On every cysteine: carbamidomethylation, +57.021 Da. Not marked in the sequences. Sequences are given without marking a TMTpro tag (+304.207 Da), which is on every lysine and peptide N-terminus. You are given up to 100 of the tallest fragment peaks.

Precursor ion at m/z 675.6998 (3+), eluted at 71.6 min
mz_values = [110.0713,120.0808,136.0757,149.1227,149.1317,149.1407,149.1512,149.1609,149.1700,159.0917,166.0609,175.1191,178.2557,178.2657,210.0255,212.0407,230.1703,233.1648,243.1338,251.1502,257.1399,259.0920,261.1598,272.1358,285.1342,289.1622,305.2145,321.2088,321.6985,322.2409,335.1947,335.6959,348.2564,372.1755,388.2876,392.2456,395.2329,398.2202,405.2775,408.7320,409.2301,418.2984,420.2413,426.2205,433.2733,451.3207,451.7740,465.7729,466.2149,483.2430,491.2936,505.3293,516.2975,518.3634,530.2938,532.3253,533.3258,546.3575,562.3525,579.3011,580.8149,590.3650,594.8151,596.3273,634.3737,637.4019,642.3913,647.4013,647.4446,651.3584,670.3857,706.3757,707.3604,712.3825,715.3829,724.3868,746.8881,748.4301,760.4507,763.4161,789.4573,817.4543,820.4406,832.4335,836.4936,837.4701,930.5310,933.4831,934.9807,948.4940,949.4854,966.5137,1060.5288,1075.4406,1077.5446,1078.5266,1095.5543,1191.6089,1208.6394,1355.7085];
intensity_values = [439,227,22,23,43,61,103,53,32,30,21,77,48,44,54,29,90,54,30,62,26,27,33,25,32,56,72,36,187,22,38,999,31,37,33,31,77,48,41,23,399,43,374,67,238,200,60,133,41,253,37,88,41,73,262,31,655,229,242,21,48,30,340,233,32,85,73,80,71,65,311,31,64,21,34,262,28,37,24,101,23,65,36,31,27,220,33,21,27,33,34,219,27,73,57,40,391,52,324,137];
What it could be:
1. DLHFLEELQLGHNR (prob. 99%)
Order not shown by the fragments: none
Annotated peaks:
110.0713  immonium H
120.0808  immonium F
175.1191  y_1
233.1648  internal FL-CO
243.1338  internal LE
251.1502  internal LH
257.1399  internal HF-CO
259.0920  internal EE
261.1598  internal FL
272.1358  y_2-NH3
285.1342  internal HF
289.1622  y_2
305.2145  cleaved tag
335.6959  b_3++
372.1755  internal LEE
392.2456  a_1
398.2202  internal LHF
409.2301  b_4++
420.2413  b_1
426.2205  y_3
465.7729  b_5++
466.2149  y_4-NH3
483.2430  y_4
505.3293  a_2
530.2938  b_6++
533.3258  b_2
579.3011  y_5-NH3
594.8151  b_7++
596.3273  y_5
642.3913  a_3
651.3584  b_8++
670.3857  b_3
706.3757  b_9-H2O++
707.3604  y_6-NH3
715.3829  b_9++
724.3868  y_6
746.8881  y_12++
763.4161  b_10-NH3++
789.4573  a_4
817.4543  b_4
820.4406  y_7-NH3
837.4701  y_7
930.5310  b_5
948.4940  y_8-H2O
949.4854  y_8-NH3
966.5137  y_8
1077.5446  y_9-H2O
1078.5266  y_9-NH3
1095.5543  y_9
1191.6089  y_10-NH3
1208.6394  y_10
1355.7085  y_11

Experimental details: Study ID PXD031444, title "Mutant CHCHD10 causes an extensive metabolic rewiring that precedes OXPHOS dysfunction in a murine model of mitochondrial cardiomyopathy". Source species: Mus musculus. Conditions of this sample: material: heart. Proteins were cut into peptides with trypsin. Precursors were fragmented using HCD; instrument: Orbitrap Fusion Lumos.